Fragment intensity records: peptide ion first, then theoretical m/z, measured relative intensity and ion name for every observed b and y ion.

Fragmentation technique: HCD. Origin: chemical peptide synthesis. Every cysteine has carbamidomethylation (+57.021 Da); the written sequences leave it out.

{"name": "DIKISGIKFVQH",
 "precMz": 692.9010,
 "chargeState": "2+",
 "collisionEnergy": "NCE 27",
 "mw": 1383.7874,
 "ions": {"156.0768": [100, "y1+"], "229.1183": [7, "b2+"], "284.1353": [10, "y2+"], "357.2133": [16, "b3+"], "383.2037": [7, "y3+"], "458.2560": [2, "y8++"], "470.2973": [43, "b4+"], "514.7980": [10, "y9++"], "530.2722": [12, "y4+"], "557.3293": [10, "b5+"], "578.8455": [76, "y10++"], "614.3508": [4, "b6+"], "615.3663": [5, "b11++"], "635.3875": [52, "y11++"], "658.3671": [15, "y5+"], "727.4349": [8, "b7+"], "771.4512": [3, "y6+"], "828.4727": [19, "y7+"], "855.5298": [7, "b8+"], "915.5047": [60, "y8+"], "1002.5983": [5, "b9+"], "1028.5887": [37, "y9+"], "1101.6666": [15, "b10+"], "1156.6837": [4, "y10+"], "1229.7252": [29, "b11+"]}}

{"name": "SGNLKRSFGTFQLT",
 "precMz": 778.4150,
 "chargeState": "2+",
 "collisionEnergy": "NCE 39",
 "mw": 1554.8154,
 "ions": {"120.0655": [30, "y1+"], "145.0608": [32, "b2+"], "233.1496": [19, "y2+"], "259.1037": [100, "b3+"], "372.1878": [21, "b4+"], "445.7458": [4, "b8++"], "474.2565": [6, "b9++"], "500.2827": [2, "b5+"], "508.2766": [2, "y4+"], "524.7803": [11, "b10++"], "598.3146": [13, "b11++"], "649.3668": [4, "y11++"], "656.3839": [17, "b6+"], "662.3439": [14, "b12++"], "743.4158": [8, "b7+"], "890.4843": [9, "b8+"], "947.5057": [13, "b9+"], "1048.5535": [14, "b10+"], "1056.5472": [4, "y9+"], "1184.6422": [4, "y10+"], "1195.6218": [17, "b11+"], "1323.6804": [10, "b12+"]}}

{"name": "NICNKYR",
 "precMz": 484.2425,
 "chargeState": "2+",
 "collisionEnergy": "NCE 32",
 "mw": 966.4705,
 "ions": {"175.1190": [10, "y1+"], "228.1343": [10, "b2+"], "338.1823": [10, "y2+"], "370.6790": [26, "y5++"], "388.1649": [3, "b3+"], "427.2211": [18, "y6++"], "466.2773": [7, "y3+"], "580.3202": [19, "y4+"], "740.3508": [100, "y5+"], "853.4349": [5, "y6+"]}}